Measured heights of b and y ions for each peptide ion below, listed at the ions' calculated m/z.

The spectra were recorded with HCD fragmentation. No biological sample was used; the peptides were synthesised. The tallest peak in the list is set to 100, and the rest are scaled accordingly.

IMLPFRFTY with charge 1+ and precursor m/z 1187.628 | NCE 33
1006.55[31] = b8, 943.50[18] = y7
905.51[21] = b7, 830.42[72] = y6
758.44[100] = b6, 586.30[18] = y4
358.22[33] = b3, 245.13[65] = b2

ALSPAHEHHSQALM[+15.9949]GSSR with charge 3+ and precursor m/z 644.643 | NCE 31
952.45[24] = y9, 874.40[74] = y16++
843.41[38] = b8, 830.88[98] = y15++
782.36[32] = y14++, 746.84[59] = y13++
737.36[23] = y7, 706.35[10] = b7
678.31[16] = y12++, 666.32[24] = y6
633.80[14] = b12++, 613.79[10] = y11++
598.28[11] = b11++, 553.24[26] = y5
545.26[22] = y10++, 406.20[27] = y4
272.16[17] = b3, 185.13[100] = b2
175.12[15] = y1

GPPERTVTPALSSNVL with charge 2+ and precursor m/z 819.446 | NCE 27
1483.81[5] = y14, 1407.72[10] = b14
1293.68[8] = b13, 1257.72[1] = y12
1206.65[15] = b12, 1119.62[47] = b11
1006.53[28] = b10, 901.50[5] = y9
838.44[76] = b8, 800.45[29] = y8
790.94[1] = y15++, 753.90[100] = b15++
737.39[29] = b7, 704.36[44] = b14++
647.34[9] = b13++, 638.33[22] = b6
632.36[4] = y6, 603.83[27] = b12++
560.31[40] = b11++, 537.28[4] = b5
519.28[5] = y5, 503.77[21] = b10++
432.25[3] = y4, 345.21[3] = y3
252.13[2] = b3, 231.17[11] = y2
155.08[10] = b2, 132.10[1] = y1

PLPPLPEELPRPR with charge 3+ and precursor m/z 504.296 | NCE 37
1203.68[2] = y10, 1106.63[2] = y9
993.55[19] = y8, 896.49[2] = y7
767.45[3] = y6, 707.41[1] = y12++
650.87[27] = y11++, 638.41[4] = y5
602.35[64] = y10++, 553.82[18] = y9++
525.33[8] = y4, 497.28[100] = y8++
448.75[2] = y7++, 384.23[6] = y6++
319.71[8] = y5++, 308.20[8] = b3
272.17[3] = y2, 211.14[19] = b2
175.12[5] = y1